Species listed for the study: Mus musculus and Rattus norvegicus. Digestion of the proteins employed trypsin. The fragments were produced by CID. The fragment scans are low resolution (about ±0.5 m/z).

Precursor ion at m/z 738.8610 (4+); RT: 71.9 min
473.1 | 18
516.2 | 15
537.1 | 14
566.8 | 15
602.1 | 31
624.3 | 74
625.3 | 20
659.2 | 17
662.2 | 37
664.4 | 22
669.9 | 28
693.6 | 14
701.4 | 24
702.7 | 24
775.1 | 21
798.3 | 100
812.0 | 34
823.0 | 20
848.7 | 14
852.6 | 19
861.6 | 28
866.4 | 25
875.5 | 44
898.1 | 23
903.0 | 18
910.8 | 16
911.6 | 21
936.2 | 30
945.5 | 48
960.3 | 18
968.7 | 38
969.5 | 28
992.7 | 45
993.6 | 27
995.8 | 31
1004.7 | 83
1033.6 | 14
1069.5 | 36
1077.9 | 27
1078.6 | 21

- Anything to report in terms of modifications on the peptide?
  Yes (propionamide on C21).

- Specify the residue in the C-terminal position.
  Arginine, symbol R.

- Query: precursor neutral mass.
  Subtract 1.00728 from the m/z and multiply the result by 4: 2951.415 Da.

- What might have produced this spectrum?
  LTPHIDNLEVANSFAVTNAFC(+71.04)SQFSR
Confidence: 90%
Close rivals: nothing close

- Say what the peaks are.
  537.1 y4+
566.8 b10++
624.3 y5+
625.3 y5+ 13C
701.4 y12++
775.1 y13++
798.3 y6+
812.0 b15++
852.6 b16-H2O++
861.6 b16++
875.5 y15++
945.5 y7+
1004.7 b19++
1033.6 b9+